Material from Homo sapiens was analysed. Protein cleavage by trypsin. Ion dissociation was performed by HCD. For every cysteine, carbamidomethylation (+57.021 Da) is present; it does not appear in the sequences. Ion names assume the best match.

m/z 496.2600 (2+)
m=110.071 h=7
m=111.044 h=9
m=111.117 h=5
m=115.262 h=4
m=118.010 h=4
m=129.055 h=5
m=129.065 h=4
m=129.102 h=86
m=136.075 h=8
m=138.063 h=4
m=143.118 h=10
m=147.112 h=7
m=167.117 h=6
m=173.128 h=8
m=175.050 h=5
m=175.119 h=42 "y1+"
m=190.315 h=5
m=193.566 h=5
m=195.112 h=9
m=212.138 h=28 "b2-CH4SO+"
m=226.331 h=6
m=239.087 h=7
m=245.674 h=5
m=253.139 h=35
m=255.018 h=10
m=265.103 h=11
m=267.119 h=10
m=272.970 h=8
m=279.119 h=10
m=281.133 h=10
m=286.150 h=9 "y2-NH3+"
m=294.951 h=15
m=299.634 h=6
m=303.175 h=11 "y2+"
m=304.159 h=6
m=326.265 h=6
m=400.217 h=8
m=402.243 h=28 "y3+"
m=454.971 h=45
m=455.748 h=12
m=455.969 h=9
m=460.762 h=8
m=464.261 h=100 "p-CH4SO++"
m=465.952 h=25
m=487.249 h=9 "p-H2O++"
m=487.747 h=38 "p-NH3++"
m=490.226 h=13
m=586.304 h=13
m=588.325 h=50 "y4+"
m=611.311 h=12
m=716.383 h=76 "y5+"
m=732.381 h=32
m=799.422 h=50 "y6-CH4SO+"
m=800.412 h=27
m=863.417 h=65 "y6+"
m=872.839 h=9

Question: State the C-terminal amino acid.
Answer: Arginine, symbol R.

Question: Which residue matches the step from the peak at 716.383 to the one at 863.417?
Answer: A residue mass of 147.035, that of methionine (M) with oxidation, matches the observed gap of 147.034.

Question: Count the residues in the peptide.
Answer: Residues: 7.

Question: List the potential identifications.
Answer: KM[Oxidation]QWVQR - 99%

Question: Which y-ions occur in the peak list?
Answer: y1, y2, y3, y4, y5 and y6.

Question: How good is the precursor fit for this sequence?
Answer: The error is -1.5 ppm, given a calculated m/z of 496.2607.

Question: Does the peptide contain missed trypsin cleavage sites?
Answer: 1, located after K1.

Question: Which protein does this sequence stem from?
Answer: Probable thioesterase PNKD (PNKD, Q8N490), residues 314 to 320.